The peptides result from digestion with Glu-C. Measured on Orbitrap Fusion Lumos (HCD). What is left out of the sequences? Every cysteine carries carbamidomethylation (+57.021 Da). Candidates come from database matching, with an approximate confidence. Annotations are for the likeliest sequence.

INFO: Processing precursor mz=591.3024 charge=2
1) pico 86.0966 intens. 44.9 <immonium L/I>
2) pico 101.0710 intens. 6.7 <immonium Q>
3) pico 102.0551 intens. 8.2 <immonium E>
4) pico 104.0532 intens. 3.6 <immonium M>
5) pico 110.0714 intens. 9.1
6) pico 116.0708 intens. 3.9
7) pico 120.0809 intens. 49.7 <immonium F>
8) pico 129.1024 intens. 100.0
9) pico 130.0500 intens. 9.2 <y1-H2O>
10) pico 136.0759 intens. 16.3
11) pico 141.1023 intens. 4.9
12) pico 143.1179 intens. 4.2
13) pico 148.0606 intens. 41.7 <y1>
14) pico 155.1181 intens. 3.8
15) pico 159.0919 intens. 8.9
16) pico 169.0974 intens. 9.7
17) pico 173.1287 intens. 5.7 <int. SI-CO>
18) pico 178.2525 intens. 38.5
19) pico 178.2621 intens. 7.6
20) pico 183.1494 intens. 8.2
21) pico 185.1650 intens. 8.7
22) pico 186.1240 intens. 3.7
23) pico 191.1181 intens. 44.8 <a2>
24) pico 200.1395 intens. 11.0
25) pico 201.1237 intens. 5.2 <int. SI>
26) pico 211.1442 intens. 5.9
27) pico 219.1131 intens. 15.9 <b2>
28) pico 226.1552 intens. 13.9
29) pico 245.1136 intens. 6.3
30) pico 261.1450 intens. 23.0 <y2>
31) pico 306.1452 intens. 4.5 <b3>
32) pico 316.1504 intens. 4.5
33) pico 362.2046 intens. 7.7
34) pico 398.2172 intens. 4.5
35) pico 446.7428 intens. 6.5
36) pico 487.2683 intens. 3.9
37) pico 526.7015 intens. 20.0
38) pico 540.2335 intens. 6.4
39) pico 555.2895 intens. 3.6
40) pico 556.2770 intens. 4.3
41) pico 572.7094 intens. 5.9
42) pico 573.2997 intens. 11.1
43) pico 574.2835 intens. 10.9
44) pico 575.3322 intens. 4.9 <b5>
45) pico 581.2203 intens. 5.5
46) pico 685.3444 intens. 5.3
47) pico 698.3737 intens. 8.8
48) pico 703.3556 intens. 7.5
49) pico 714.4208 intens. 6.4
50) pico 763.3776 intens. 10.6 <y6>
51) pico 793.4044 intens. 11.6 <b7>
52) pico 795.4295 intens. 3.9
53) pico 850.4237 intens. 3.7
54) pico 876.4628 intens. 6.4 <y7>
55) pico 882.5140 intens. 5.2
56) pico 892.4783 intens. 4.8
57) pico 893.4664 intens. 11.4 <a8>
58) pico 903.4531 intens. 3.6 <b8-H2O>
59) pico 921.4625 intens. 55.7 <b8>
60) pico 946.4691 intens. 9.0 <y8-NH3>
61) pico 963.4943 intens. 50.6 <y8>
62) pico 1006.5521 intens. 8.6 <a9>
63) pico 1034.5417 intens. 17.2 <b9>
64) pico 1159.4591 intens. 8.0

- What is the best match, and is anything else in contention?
  AFSIRMSQLE, probability 99%